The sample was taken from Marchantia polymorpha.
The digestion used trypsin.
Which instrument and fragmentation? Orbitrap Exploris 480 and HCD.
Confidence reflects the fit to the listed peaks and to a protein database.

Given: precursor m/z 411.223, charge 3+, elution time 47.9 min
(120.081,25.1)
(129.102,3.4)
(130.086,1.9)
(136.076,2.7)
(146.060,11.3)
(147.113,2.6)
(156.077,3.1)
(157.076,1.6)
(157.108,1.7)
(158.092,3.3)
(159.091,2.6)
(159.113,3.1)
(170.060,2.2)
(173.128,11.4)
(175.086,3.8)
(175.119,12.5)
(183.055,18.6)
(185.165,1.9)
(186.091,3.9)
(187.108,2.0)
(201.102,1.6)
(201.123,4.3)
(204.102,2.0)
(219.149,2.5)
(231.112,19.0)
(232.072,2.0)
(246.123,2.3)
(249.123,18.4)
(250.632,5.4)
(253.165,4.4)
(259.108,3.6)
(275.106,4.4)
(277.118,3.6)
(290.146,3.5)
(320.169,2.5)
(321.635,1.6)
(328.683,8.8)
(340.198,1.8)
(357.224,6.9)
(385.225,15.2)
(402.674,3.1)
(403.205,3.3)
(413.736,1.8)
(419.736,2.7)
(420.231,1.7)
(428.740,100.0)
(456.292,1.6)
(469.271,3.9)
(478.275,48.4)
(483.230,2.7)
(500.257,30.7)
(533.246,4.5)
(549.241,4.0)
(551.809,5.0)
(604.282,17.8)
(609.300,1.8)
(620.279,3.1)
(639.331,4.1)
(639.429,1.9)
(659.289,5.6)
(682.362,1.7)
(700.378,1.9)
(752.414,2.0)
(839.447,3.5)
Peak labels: 428.740 -> y_9^2 | 478.275 -> y_10^2 | 500.257 -> y_6 | 120.081 -> F immonium | 249.123 -> a_2 | 385.225 -> y_8^2 | 175.119 -> y_1 | 173.128 -> internal-SL-CO | 328.683 -> y_7^2 | 357.224 -> internal-SLR | 250.632 -> y_6^2 | 551.809 -> y_11^2 | 201.123 -> internal-SL | 639.331 -> y_7-NH3 | 469.271 -> y_10-H2O^2 | 277.118 -> b_2 | 259.108 -> b_2-H2O | 839.447 -> y_9-NH3 | 158.092 -> y_1-NH3 | 403.205 -> y_5 | 159.113 -> internal-VS-CO | 419.736 -> y_9-H2O^2 | 483.230 -> y_6-NH3 | 320.169 -> y_7-NH3^2 | 187.108 -> internal-VS | 752.414 -> y_8-NH3 | 157.108 -> y_1-H2O | 420.231 -> y_9-NH3^2 | 456.292 -> internal-VSLR
Leading candidate: EFVSLRPGGGGR
Confidence in the match: very strong, 99%
PTMs: none; Molecular formula: C53H86N18O16; Theoretical neutral mass: 1230.6469 Da; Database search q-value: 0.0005; Protein match: MI domain-containing protein (AXG93_960s1220, A0A176VG49); Protein positions: 33-44